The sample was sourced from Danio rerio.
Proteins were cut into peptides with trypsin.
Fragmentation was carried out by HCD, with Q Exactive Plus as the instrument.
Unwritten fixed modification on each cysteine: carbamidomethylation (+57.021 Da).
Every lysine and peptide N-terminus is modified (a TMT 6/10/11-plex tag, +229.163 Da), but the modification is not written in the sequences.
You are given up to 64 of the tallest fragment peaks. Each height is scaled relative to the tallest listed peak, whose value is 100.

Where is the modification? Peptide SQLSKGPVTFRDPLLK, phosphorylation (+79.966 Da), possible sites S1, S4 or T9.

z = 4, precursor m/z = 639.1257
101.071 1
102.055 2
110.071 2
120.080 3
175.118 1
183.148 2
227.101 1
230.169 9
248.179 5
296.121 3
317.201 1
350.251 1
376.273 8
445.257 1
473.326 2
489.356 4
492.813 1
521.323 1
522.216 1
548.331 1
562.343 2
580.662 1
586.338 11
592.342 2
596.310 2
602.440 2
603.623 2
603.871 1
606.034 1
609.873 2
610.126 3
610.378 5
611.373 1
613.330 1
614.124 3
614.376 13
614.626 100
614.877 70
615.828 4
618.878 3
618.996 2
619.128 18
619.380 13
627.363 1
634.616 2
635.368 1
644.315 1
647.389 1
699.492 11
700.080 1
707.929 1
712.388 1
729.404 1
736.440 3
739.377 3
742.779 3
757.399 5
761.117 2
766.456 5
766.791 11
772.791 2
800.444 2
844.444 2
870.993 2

b1 at 317.201 and b2 at 445.257 can be explained by S4 but not by S1. Take y8 2+ at 609.873, y12 3+ at 610.378 and y11 2+ at 736.440: this evidence fits S4 and not T9. Modification site S4, peptide SQLS(ph)KGPVTFRDPLLK.

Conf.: 98%
Fragment annotation: 376.273 [y1] | 489.356 [y2] | 602.440 [y3] | 699.492 [y4] | 350.251 [y4 2+] | 609.873 [y8 2+] | 707.929 [y10 2+] | 736.440 [y11 2+] | 610.378 [y12 3+] | 317.201 [b1] | 445.257 [b2] | 580.662 [b11 3+] | 618.996 [b12 3+] | 627.363 [b4-H3PO4] | 492.813 [b5-H3PO4 2+] | 521.323 [b6-H3PO4 2+] | 619.380 [b8-H3PO4 2+] | 614.626 [precursor-H3PO4 4+] | 634.616 [precursor-H2O 4+] | 101.071 [imm Q] | 120.080 [imm F] | 230.169 [intact tag] | 614.877 [precursor-H3PO4 4+ isotope]